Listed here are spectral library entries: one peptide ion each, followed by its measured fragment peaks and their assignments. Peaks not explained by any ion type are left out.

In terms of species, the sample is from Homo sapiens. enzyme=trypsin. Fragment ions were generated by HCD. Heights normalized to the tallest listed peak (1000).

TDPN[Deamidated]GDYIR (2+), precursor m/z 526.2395
<pre>
• 145.061 / 13 <int(N[Deamidated]G-CO)>
• 173.056 / 29 <int(N[Deamidated]G)>
• 175.119 / 53 <y1>
• 185.092 / 78 <int(DP-CO)>
• 189.087 / 161 <a2>
• 213.087 / 117 <int(DP)>
• 217.082 / 176 <b2>
• 270.108 / 12 <int(PN[Deamidated]G)>
• 288.202 / 20 <y2>
• 336.117 / 10 <int(GDY)>
• 385.137 / 40 <int(DPN[Deamidated]G)>
• 409.196 / 89 <y7-H2O²⁺>
• 418.201 / 1000 <y7²⁺>
• 451.267 / 131 <y3>
• 475.716 / 22 <y8²⁺>
• 548.200 / 14 <int(PN[Deamidated]GDY)>
• 566.295 / 32 <y4>
• 623.316 / 395 <y5>
• 720.336 / 17 <y6-H2O>
• 738.343 / 473 <y6>
• 818.374 / 15 <y7-NH3>
• 835.396 / 543 <y7>
• 950.422 / 14 <y8>
</pre>
Probability: 0.99

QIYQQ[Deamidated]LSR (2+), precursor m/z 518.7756
<pre>
• 136.076 / 448 <Imm-Y>
• 158.092 / 21 <y1-NH3>
• 175.119 / 96 <y1>
• 214.155 / 325 <a2>
• 224.139 / 157 <b2-H2O>
• 225.123 / 25 <b2-NH3>
• 242.150 / 70 <b2>
• 245.124 / 30 <y2-NH3>
• 258.109 / 34 <int(QQ[Deamidated])>
• 262.151 / 139 <y2>
• 292.129 / 120 <int(YQ)>
• 307.667 / 60 <y5-H2O²⁺>
• 316.673 / 11 <y5²⁺>
• 358.209 / 15 <y3-NH3>
• 375.235 / 202 <y3>
• 387.201 / 28 <b3-H2O>
• 388.186 / 40 <b3-NH3>
• 389.690 / 69 <y6-NH3²⁺>
• 398.204 / 48 <y6²⁺>
• 405.214 / 30 <b3>
• 421.172 / 53 <int(YQQ[Deamidated])>
• 486.267 / 44 <y4-H2O>
• 504.278 / 392 <y4>
• 509.770 / 667 <p-H2O²⁺>
• 515.259 / 23 <b4-H2O>
• 516.248 / 20 <b4-NH3>
• 614.326 / 55 <y5-H2O>
• 615.311 / 207 <y5-NH3>
• 632.337 / 362 <y5>
• 757.390 / 12 <b6-H2O>
• 777.394 / 27 <y6-H2O>
• 778.379 / 43 <y6-NH3>
• 795.400 / 1000 <y6>
• 908.485 / 60 <y7>
</pre>
Probability: 0.99

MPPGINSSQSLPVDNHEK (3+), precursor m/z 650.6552
<pre>
• 155.082 / 20 <int(PG)>
• 169.134 / 41 <int(PV-CO)>
• 197.129 / 18 <int(PV)>
• 201.106 / 138 <a2>
• 229.101 / 86 <b2>
• 258.146 / 19 <y2-H2O>
• 326.154 / 29 <b3>
• 365.221 / 39 <int(PPGI)>
• 382.210 / 30 <int(PGIN)>
• 411.195 / 19 <y7-NH3²⁺>
• 413.215 / 49 <y3>
• 419.707 / 283 <y7²⁺>
• 479.261 / 26 <int(PPGIN)>
• 496.261 / 57 <b5>
• 510.229 / 21 <y4-NH3>
• 527.259 / 96 <y4>
• 563.259 / 64 <int(PVDNH)>
• 566.294 / 20 <int(PPGINS)>
• 610.303 / 40 <b6>
• 625.259 / 19 <y5-NH3>
• 642.287 / 112 <y5>
• 679.328 / 21 <b7-H2O>
• 692.301 / 90 <int(PVDNHE)>
• 697.336 / 33 <b7>
• 741.355 / 83 <y6>
• 766.359 / 34 <b8-H2O>
• 784.369 / 56 <b8>
• 820.396 / 48 <y7-H2O>
• 821.382 / 110 <y7-NH3>
• 838.407 / 1000 <y7>
• 852.919 / 58 <y16-NH3²⁺>
• 861.429 / 185 <y16²⁺>
• 861.928 / 214 <y16²⁺ isotope>
• 909.954 / 63 <y17²⁺>
• 912.426 / 30 <b9>
• 951.492 / 39 <y8>
• 981.450 / 158 <b10-H2O>
• 999.457 / 87 <b10>
• 1038.525 / 77 <y9>
• 1112.551 / 25 <b11>
</pre>
Probability: 0.99

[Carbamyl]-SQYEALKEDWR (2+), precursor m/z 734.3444
<pre>
• 102.055 / 37 <Imm-E>
• 136.076 / 310 <Imm-Y>
• 158.093 / 61 <y1-NH3>
• 175.119 / 465 <y1>
• 201.086 / 31 <int(EA)>
• 241.093 / 359 <b2-H2O>
• 242.186 / 41 <int(LK)>
• 259.104 / 70 <b2>
• 293.115 / 50 <int(YE)>
• 344.170 / 60 <y2-NH3>
• 361.198 / 1000 <y2>
• 422.168 / 74 <b3>
• 551.212 / 56 <b4>
• 605.272 / 66 <y4>
• 846.443 / 162 <y6>
• 917.484 / 244 <y7>
• 1046.531 / 63 <y8>
</pre>
Probability: 0.99